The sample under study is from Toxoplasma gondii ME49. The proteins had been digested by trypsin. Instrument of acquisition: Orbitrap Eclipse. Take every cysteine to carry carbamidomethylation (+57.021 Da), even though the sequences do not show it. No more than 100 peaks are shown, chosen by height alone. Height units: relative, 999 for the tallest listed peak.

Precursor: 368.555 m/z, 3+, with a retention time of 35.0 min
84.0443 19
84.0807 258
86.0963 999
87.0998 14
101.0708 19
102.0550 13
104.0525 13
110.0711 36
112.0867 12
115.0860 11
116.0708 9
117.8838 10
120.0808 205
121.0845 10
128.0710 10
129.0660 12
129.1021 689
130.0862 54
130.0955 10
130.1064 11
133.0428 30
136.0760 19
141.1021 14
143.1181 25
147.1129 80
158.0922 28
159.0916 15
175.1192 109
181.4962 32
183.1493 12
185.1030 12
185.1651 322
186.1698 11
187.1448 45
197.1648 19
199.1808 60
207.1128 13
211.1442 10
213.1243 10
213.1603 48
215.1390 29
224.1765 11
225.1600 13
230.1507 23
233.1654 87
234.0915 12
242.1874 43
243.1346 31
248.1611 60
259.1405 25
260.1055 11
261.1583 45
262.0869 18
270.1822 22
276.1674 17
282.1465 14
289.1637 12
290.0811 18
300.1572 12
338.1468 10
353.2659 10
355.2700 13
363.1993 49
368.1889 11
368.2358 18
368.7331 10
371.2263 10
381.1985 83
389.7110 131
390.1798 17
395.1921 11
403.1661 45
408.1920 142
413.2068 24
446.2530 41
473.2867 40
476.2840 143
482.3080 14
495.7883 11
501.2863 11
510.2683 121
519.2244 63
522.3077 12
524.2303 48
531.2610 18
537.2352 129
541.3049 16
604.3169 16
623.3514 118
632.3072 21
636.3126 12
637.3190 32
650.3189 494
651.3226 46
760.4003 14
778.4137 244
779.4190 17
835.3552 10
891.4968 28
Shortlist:
1. IVLKLECTK	99%
Molecular formula: C49H90N12O14S; Intensity explained: 71%; Source protein: Ribosomal protein RPL44 (RPL44, A0A125YNY1); Position in protein: 68-76; Organism: Toxoplasma gondii; Observed mass: 1102.643 Da
Assigned peaks: imm(E-H2O) at 84.0443 | imm(K-NH3) at 84.0807 | imm(L/I) at 86.0963 | imm(L/I) M+1 at 87.0998 | imm(E) at 102.0550 | y2-NH3++ at 116.0708 | y1-H2O at 129.1021 | y1-NH3 at 130.0862 | y1-H2O M+1 at 130.1064 | imm(C(cam)) at 133.0428 | y1 at 147.1129 | a2 at 185.1651 | a2 M+1 at 186.1698 | b2 at 213.1603 | LE-CO internal at 215.1390 | y2-H2O at 230.1507 | CT-CO internal at 234.0915 | LK internal at 242.1874 | LE internal at 243.1346 | y2 at 248.1611 | CT internal at 262.0869 | EC internal at 290.0811 | LKL internal at 355.2700 | y6-NH3++ at 381.1985 | y6++ at 389.7110 | y3-H2O at 390.1798 | LEC internal at 403.1661 | y3 at 408.1920 | y7++ at 446.2530 | y8++ at 495.7883 | y4-H2O at 519.2244 | KLEC internal at 531.2610 | y4 at 537.2352 | y5-H2O at 632.3072 | y5 at 650.3189 | y5 M+1 at 651.3226 | y6-H2O at 760.4003 | y6 at 778.4137 | y6 M+1 at 779.4190 | y7 at 891.4968